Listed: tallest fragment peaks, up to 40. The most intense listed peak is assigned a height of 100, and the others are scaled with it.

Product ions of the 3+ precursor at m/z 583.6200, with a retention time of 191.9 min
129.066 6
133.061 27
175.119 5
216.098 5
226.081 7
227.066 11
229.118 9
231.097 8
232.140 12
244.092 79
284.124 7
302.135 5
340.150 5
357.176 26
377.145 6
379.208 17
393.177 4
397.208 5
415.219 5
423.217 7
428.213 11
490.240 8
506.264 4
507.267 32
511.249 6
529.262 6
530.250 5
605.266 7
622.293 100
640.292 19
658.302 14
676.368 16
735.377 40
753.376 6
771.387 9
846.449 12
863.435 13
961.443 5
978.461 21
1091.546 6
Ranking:
1. DQIATEIDQIDQFGR	99%
Modifications: none
Molecular formula: C74H117N21O28
Calculated mass: 1747.8377 Da
Backbone bonds with an ion: 13 of 14
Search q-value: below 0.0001
Neutral mass: 1747.838 Da
Order not shown by the fragments: D1-Q2
Ion assignments:
175.119 → y1
216.098 → a2
226.081 → b2-H2O
227.066 → b2-NH3
229.118 → int. ID
231.097 → int. TE
232.140 → y2
244.092 → b2
284.124 → int. ATE-H2O
302.135 → int. ATE
340.150 → b3-NH3
357.176 → b3
379.208 → y3
415.219 → int. IATE
423.217 → y7-H2O++
428.213 → b4
490.240 → y4-NH3
507.267 → y4
511.249 → b5-H2O
529.262 → b5
605.266 → y5-NH3
622.293 → y5
640.292 → b6-H2O
658.302 → b6
735.377 → y6
753.376 → y13++
771.387 → b7
863.435 → y7
961.443 → y8-NH3
978.461 → y8
1091.546 → y9

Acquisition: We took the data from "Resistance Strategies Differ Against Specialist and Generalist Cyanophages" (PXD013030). Experimental condition: organism: Synechococcus; treatment: uninfected. Enzyme: trypsin. Setup: Q Exactive, HCD.